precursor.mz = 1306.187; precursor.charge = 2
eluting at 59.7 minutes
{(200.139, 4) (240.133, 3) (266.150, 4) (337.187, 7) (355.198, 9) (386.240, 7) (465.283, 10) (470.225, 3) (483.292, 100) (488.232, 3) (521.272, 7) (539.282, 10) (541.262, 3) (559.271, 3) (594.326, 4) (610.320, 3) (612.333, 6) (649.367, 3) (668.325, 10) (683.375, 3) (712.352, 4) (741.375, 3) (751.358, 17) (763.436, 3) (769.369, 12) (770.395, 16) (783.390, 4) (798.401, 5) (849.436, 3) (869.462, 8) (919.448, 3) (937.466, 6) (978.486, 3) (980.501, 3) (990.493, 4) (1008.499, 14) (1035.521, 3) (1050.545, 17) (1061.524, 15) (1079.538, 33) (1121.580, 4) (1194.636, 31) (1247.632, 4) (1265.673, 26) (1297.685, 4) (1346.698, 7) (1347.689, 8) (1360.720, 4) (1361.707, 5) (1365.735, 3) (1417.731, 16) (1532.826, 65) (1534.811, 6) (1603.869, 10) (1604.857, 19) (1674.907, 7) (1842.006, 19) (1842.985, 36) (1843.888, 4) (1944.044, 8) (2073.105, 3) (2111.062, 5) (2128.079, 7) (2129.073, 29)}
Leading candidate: [Glu->pyro-Glu]-EVAKEETPAAAPAVAPVEVSAEPPAAK
Certainty: moderate, 65%
What each peak is: 200.139 = y(2)-H2O; 240.133 = internal PAA; 266.150 = internal PPA; 337.187 = internal PPAA; 386.240 = y(4); 483.292 = y(5); 488.232 = internal KEET; 521.272 = b(5)-H2O; 539.282 = b(5); 594.326 = y(6)-H2O; 612.333 = y(6); 668.325 = b(6); 683.375 = y(7); 741.375 = a(7); 751.358 = b(7)-H2O; 769.369 = b(7); 919.448 = b(9)-H2O; 937.466 = b(9); 980.501 = y(10)-H2O; 990.493 = b(10)-H2O; 1008.499 = b(10); 1061.524 = b(11)-H2O; 1079.538 = b(11); 1194.636 = y(12); 1247.632 = b(13); 1265.673 = y(13); 1346.698 = b(14); 1417.731 = b(15); 1532.826 = y(16); 1603.869 = y(17); 1674.907 = y(18); 1842.985 = y(20); 1944.044 = y(21); 2073.105 = y(22); 2111.062 = b(22)-H2O; 2129.073 = b(22)

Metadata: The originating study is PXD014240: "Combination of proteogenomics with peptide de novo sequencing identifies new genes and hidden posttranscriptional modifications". Sample species: Sordaria macrospora. Sample conditions: strain: R19027 (wild type); genotype: wild type; genome: PRJNA391581; material: mycelium; time: 7 days; medium: BMM liquid medium; method: trypsin digestion, pH 8. Cleavage enzyme: trypsin.